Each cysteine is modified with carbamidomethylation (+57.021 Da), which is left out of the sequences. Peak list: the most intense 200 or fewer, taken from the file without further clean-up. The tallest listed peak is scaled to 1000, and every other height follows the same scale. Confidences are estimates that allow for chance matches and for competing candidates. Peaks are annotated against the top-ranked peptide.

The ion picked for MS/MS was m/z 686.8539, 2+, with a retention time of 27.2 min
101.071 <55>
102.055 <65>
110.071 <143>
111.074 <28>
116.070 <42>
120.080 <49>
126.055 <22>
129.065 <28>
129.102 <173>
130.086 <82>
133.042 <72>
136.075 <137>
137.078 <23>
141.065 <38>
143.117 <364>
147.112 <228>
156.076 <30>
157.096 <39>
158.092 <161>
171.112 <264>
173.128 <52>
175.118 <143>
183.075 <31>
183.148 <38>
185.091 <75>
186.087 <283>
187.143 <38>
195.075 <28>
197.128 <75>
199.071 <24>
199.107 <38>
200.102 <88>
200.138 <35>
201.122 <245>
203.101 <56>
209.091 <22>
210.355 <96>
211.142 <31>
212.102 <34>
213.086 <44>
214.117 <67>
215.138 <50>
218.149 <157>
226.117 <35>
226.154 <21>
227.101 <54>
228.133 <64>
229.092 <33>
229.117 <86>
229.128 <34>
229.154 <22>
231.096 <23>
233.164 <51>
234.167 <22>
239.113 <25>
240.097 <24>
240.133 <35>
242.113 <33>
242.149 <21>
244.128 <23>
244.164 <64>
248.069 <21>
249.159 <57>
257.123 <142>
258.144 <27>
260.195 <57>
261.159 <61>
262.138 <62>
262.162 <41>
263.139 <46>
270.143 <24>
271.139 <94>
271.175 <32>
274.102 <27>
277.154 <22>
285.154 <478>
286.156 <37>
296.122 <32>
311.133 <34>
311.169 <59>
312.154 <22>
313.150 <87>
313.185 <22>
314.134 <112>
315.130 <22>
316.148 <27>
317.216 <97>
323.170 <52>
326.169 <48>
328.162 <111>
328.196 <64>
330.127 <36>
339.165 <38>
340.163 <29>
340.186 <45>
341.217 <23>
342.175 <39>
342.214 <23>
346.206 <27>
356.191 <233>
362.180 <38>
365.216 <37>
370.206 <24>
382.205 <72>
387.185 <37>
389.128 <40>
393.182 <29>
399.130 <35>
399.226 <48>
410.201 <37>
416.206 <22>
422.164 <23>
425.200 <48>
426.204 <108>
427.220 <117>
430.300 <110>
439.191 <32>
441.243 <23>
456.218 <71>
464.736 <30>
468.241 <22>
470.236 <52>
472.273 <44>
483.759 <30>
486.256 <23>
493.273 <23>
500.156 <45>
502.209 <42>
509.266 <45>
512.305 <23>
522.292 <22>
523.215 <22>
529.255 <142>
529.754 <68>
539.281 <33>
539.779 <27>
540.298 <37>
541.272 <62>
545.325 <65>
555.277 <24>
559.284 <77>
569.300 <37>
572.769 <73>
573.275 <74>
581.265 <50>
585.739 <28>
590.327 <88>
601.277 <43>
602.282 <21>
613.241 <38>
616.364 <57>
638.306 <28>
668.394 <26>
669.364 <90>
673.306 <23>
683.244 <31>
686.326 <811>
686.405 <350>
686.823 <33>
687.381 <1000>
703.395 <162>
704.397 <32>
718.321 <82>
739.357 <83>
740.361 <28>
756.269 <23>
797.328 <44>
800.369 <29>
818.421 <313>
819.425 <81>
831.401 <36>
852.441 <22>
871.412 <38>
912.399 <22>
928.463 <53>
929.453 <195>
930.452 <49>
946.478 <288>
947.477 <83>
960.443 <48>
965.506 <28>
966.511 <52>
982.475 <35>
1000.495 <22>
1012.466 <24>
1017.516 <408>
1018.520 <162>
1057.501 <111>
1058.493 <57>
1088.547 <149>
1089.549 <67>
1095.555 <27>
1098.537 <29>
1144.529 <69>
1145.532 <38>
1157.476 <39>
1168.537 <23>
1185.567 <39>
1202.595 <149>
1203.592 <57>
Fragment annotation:
y1	147.112
y2	218.149
y3	317.216
y4	430.300
y5	545.325
y6	616.364
y7	703.395
y8	818.421
y9	946.478
y10	1017.516
y10(2+)	509.266
y11	1088.547
y12	1202.595
b2	171.112
b3	285.154
b4	356.191
y1-H2O	129.102
y1-NH3	130.086
y2-H2O	200.138
y2-NH3	201.122
y9-H2O	928.463
y9-NH3	929.453
y9-H2O(2+)	464.736
y10-NH3	1000.495
y12-NH3	1185.567
b4-NH3	339.165
b5-NH3	410.201
a2	143.117
a4	328.196
int NA-CO	158.092
int NA	186.087
int AQ	200.102
int VN	214.117
int DL	229.117
int NAA	257.123
int AAQ	271.139
int DSA	274.102
int AQD	315.130
int SADL	387.185
int DSAD	389.128
imm. Q	101.071
b3 13C	286.156
y7 13C	704.397
y8 13C	819.425
y9-NH3 13C	930.452
y9 13C	947.477
y10 13C	1018.520
y11 13C	1089.549
y12 13C	1203.592
Peptide candidates:
* AVNAAQDSADLVAK, high, 99%
Modified residues: none
Formula: C57H97N17O22
Calculated monoisotopic mass: 1371.6994 Da
Intensity explained: 41%
Peptide ends: one end was not made by the enzyme

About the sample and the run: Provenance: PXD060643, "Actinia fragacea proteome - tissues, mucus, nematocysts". The sample material stems from Actinia fragacea. Sample conditions: extract: SDT buffer protein extract, trypsin digest. Protease for the digest: trypsin. Spectra were acquired on Q Exactive HF.